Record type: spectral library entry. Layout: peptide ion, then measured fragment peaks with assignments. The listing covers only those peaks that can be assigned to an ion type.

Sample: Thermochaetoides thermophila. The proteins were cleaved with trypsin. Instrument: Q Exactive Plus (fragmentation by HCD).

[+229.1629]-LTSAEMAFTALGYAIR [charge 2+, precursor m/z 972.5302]
230.1694 (100) [whole tag]
343.2526 (56) [b1]
731.4116 (49) [b5]
964.0178 (46) [precursor-NH3^2+]
1601.7915 (44) [y15]
315.2579 (41) [a1]
175.1185 (40) [y1]
933.4873 (39) [b7]
862.4514 (35) [b6]
963.5199 (34) [precursor-H2O^2+]
1082.5966 (30) [y10]
1500.7528 (29) [y14]
1213.6388 (29) [y11]
444.3000 (29) [b2]
1080.5551 (28) [b8]
579.3286 (24) [y5]
531.3329 (20) [b3]
602.3683 (19) [b4]
692.4142 (18) [y6]
1413.7159 (18) [y13]
1181.6066 (17) [b9]
1343.6785 (16) [y12 isotope]
1342.6796 (16) [y12]
Confidence: good, 90%

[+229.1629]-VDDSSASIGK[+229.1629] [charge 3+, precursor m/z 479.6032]
433.2957 (100) [y2]
873.4135 (26) [b7-H2O]
733.3552 (24) [b5]
715.3446 (22) [b5-H2O]
559.2910 (16) [b3]
804.3922 (16) [b6]
633.4119 (16) [y4]
546.3800 (15) [y3]
891.4237 (15) [b7]
646.3232 (14) [b4]
376.2744 (13) [y1]
173.1280 (10) [internal SI-CO]
230.1695 (8) [whole tag]
628.3128 (7) [b4-H2O]
705.3604 (6) [a5]
776.3972 (6) [a6]
444.2648 (6) [b2]
863.4291 (4) [a7]
786.3820 (3) [b6-H2O]
329.2373 (3) [b1]
201.1229 (2) [internal SI]
704.4487 (2) [y5]
618.3275 (2) [a4]
Confidence: firm, 99%